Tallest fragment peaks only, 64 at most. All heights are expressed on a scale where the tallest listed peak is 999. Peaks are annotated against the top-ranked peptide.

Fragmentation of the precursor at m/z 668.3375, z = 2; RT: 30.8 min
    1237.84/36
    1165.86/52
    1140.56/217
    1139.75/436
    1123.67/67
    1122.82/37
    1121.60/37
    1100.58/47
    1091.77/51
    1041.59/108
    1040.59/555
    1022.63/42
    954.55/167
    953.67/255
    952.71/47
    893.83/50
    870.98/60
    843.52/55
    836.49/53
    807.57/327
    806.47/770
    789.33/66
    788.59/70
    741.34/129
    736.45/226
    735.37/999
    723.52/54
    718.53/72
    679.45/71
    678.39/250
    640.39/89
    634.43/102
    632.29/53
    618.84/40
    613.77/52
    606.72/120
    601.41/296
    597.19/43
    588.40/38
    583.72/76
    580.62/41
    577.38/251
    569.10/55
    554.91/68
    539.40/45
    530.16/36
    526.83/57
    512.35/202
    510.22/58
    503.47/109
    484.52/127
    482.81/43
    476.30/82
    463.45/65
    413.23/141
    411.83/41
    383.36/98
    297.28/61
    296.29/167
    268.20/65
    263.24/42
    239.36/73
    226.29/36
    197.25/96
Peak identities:
- y4, 463.45
- y5, 577.38
- y6, 678.39
- y7, 735.37
- y8, 806.47
- y9, 953.67
- y10, 1040.59
- y11, 1139.75
- b2, 197.25
- b3, 296.29
- b4, 383.36
- b6, 601.41
- y8-H2O, 788.59
- y10-H2O, 1022.63
- y11-H2O, 1121.60
- b5-H2O, 512.35
- b7-H2O, 640.39
- y6 iso1, 679.45
- y7 iso1, 736.45
- y8 iso1, 807.57
- y9 iso1, 954.55
- y10 iso1, 1041.59
- y11 iso1, 1140.56
Top candidate: PVVSFAGTNSNSR
Confidence in the match: 99%
Elemental formula: C56H90N18O20
Calculated monoisotopic mass: 1334.6579 Da
Explained intensity: 69%
Protein match: Lipoprotein (MXAN_2710, Q1D8U6)
Measured neutral mass: 1334.660 Da

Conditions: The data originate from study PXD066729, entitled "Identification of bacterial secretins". Conditions of this sample: material: cell envelope. Enzyme: trypsin. Spectra were recorded on LTQ Orbitrap Elite using CID fragmentation. Fragment tolerance: 0.5 m/z.